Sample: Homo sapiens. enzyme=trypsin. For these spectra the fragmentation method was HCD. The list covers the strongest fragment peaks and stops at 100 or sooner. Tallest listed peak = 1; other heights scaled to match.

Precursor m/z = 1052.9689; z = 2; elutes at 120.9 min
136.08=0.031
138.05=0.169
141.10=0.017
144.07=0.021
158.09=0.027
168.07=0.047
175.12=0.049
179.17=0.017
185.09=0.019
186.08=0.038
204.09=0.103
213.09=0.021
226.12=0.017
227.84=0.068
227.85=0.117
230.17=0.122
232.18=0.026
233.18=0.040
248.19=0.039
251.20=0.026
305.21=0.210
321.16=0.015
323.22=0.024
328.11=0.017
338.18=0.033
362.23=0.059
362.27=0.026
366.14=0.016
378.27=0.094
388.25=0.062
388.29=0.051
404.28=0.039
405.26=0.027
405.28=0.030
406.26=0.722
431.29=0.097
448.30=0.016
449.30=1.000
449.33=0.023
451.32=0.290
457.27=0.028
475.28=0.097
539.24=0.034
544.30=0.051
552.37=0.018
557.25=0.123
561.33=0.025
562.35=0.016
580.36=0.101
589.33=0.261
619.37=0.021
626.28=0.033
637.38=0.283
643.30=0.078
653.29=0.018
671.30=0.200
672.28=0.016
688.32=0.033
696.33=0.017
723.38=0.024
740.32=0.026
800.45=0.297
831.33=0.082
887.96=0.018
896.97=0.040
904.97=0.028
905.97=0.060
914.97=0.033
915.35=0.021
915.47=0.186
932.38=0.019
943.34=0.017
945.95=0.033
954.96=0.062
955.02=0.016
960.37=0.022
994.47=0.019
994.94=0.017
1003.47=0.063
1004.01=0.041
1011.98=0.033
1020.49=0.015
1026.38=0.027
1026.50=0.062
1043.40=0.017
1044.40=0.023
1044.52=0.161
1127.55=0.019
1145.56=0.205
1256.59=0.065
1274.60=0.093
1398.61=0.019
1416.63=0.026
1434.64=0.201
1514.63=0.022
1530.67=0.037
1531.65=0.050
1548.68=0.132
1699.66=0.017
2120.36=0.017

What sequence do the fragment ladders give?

The precursor's neutral mass is 2103.923 Da, given m/z 1052.9689 and charge 2+.

From a start of water plus a proton (19.018), the y ions read from the C-terminal end:
y1 451.32: +432.30 = K(+304.21)
y2 580.36: +129.04 = E
y3 637.38: +57.02 = G
y4 800.45: +163.07 = Y
y5 915.47: +115.02 = D
y6 1044.52: +129.05 = E
y7 1145.56: +101.04 = T
y8 1274.60: +129.04 = E
y9 1434.64: +160.04 = C(+57.02)
y10 1548.68: +114.04 = N
y11 1699.66: +150.98 = C(+47.98)
Gap between the last y ion and the whole peptide (MH+): 405.27 = T with the terminal +304.21

b series | from N-terminus | start H+ (1.007):
b1 406.26: +405.25 = T with the terminal +304.21
b2 557.25: +150.99 = C(+47.98)
b3 671.30: +114.05 = N
b4 831.33: +160.03 = C(+57.02)
b5 960.37: +129.04 = E

Assigned peptide [TMTpro]-TC[Trioxidation]NC[Carbamidomethyl]ETEDYGEK[TMTpro], theoretical mass 2103.922 Da.

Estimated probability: 0.90
Assignments: 451.32 (y1), 580.36 (y2), 637.38 (y3), 800.45 (y4), 915.47 (y5), 1044.52 (y6), 1145.56 (y7), 1274.60 (y8), 1434.64 (y9), 1548.68 (y10), 1699.66 (y11), 406.26 (b1), 557.25 (b2), 671.30 (b3), 831.33 (b4), 960.37 (b5), 562.35 (y2-18), 619.37 (y3-18), 1026.50 (y6-18), 1127.55 (y7-18), 1256.59 (y8-18), 1416.63 (y9-18), 1530.67 (y10-18), 1531.65 (y10-17), 539.24 (b2-18), 653.29 (b3-18), 943.34 (b5-17), 1043.40 (b6-18), 1044.40 (b6-17), 378.27 (a1), 643.30 (a3), 932.38 (a5), 136.08 (Imm-Y), 305.21 (cleaved tag)